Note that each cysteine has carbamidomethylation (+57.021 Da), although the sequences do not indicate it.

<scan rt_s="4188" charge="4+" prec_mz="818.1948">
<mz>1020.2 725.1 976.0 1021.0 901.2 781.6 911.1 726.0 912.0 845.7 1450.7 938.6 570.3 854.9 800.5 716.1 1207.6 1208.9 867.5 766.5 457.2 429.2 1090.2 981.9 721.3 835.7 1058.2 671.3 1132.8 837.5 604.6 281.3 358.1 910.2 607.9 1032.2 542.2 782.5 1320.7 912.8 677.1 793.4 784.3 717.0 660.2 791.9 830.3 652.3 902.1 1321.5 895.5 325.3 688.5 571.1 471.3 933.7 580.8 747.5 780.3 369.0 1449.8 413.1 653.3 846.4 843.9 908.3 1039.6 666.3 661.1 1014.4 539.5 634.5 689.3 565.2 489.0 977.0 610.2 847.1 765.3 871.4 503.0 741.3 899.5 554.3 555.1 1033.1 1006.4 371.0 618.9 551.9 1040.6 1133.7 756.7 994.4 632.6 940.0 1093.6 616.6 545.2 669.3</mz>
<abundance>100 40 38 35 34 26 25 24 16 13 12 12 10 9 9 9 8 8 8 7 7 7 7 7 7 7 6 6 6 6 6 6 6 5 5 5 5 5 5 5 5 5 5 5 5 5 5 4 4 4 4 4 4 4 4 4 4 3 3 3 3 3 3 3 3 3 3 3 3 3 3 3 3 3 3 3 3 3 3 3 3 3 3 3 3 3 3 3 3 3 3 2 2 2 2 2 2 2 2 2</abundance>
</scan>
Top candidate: VLDELTLSK[Label:13C(6)]SDLEMQIESLNEELAYLK[Label:13C(6)]K[Label:13C(6)]
Match probability: 0.99
Modifications: a heavy SILAC label on K9, a heavy SILAC label on K27 and a heavy SILAC label on K28
Formula: C125[13C]18H239N33O50S
Error: +0.1 ppm
Bond coverage: 13 of 27
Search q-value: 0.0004
Protein match: Keratin, type I cytoskeletal 10 (Krt10, P02535)
Protein's organism: Mus musculus
Neutral mass: 3268.750 Da
Order not fixed by the main ion series: V1-E4, K9-D11, E17-E22, A24-K28
Marked peaks:
mz,ion
634.5,y5
747.5,y6
725.1,y12^2+
781.6,y13^2+
845.7,y14^2+
911.1,y15^2+
800.5,y20^3+
901.2,y23^3+
938.6,y24^3+
457.2,b4
570.3,b5
671.3,b6
784.3,b7
871.4,b8
1207.6,b11
1320.7,b12
1449.8,b13
854.9,b15^2+
976.0,b17^2+ or y16^2+
1321.5,b12 isotope

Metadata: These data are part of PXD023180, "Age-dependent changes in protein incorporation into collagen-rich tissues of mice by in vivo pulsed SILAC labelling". Source organism: Mus musculus. Recorded for this sample: treatment: pulsed SILAC heavy lysine diet. The sample was digested using trypsin. Fragmentation was done with CID. Fragment m/z values are accurate only to about 0.5.